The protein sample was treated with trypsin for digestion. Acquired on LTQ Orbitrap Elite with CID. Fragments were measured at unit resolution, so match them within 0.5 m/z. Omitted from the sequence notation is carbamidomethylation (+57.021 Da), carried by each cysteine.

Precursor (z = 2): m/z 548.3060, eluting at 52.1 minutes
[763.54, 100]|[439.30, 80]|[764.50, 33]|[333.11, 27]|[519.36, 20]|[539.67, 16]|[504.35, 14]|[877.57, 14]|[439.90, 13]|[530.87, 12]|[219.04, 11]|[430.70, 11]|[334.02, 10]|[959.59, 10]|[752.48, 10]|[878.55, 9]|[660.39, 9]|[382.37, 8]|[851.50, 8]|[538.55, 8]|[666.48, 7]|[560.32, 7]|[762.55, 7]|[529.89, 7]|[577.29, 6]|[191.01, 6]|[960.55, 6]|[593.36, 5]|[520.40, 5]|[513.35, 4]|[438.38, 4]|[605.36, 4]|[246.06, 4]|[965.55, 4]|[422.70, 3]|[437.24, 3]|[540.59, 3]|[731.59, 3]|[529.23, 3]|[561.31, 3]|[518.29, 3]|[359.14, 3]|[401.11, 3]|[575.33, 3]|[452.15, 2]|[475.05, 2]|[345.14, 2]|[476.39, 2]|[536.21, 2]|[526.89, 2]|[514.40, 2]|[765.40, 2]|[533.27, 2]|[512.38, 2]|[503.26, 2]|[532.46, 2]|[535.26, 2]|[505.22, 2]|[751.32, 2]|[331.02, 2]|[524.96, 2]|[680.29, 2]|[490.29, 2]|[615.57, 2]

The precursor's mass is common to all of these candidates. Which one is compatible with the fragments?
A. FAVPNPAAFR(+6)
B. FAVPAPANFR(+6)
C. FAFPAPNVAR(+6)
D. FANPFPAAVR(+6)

(D)
Matches among the b and y ions: 5 for A, 5 for B, 4 for C and 13 for D.

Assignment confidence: 99%
Assigned peaks: b2 (219.04), b3 (333.11), y7++ (382.37), y8++ (439.30), y5 (519.36), y5 M+1 (520.40), parent-H2O++ (539.67), b5-NH3 (560.32), b5-NH3 M+1 (561.31), b5 (577.29), y6 (666.48), y7 (763.54), y7 M+1 (764.50), y8 (877.57), y8 M+1 (878.55)